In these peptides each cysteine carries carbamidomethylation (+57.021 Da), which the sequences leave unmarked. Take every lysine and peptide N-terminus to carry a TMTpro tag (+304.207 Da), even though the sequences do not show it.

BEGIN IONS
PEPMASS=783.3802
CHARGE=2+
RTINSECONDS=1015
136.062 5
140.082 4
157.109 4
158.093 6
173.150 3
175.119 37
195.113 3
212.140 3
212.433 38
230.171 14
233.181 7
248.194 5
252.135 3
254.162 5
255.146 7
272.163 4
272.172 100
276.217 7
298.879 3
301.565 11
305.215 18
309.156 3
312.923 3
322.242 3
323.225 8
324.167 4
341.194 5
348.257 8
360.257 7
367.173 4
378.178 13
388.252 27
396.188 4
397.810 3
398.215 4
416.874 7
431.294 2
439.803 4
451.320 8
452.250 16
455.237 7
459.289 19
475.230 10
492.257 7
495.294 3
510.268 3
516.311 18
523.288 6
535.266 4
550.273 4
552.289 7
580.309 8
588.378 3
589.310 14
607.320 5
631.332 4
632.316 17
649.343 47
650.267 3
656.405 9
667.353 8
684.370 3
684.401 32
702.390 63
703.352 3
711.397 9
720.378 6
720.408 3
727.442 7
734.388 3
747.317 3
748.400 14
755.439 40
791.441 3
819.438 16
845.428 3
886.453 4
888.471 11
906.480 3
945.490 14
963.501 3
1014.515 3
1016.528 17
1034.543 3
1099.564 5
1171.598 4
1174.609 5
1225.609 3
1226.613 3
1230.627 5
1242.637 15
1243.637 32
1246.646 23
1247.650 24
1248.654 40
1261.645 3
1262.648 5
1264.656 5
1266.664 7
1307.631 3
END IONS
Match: M(ox)AGPAAPPGGS(ph)PR
Confidence in the match: 0.99
Modifications: oxidation on M1 and phosphorylation on S11
Molecular formula: C57[13C]7H106N17[15N]2O22PS
Calculated monoisotopic mass: 1564.7394 Da
Precursor mass error: +4.1 ppm
Share of listed intensity explained: 46%
Protein match: Voltage-dependent P/Q-type calcium channel subunit alpha-1A (Cacna1a, P97445)
Location: 2263-2275
Organism: Mus musculus
Neutral mass: 1564.746 Da
What each peak is: 272.172 -> y2 | 649.343 -> y7-H3PO4 | 755.439 -> b6-CH4SO | 175.119 -> y1 | 684.401 -> b5-CH4SO | 459.289 -> b2-CH4SO | 516.311 -> b3-CH4SO | 305.215 -> tag ion | 1016.528 -> y12-H3PO4 | 452.250 -> b1 | 819.438 -> b6 | 748.400 -> b5 | 945.490 -> y11-H3PO4 | 888.471 -> y10-H3PO4 | 580.309 -> b3 | 552.289 -> y6-H3PO4 | 455.237 -> y5-H3PO4 | 255.146 -> y2-NH3 | 523.288 -> b2 | 158.093 -> y1-NH3 | 720.378 -> y8-H3PO4 | 254.162 -> y2-H2O | 341.194 -> y3-H3PO4 | 157.109 -> y1-H2O | 398.215 -> y4-H3PO4 | 252.135 -> int(PPG) | 720.408 -> a5 | 747.317 -> y7 | 309.156 -> int(PPGG) | 791.441 -> a6 | 495.294 -> a2 | 734.388 -> precursor-H3PO4^2 | 650.267 -> y6

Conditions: The sample under study is from Mus musculus. Conditions of this sample: material: brain. Cleaved with trypsin. MS2 spectra: HCD, acquired on Q Exactive HF.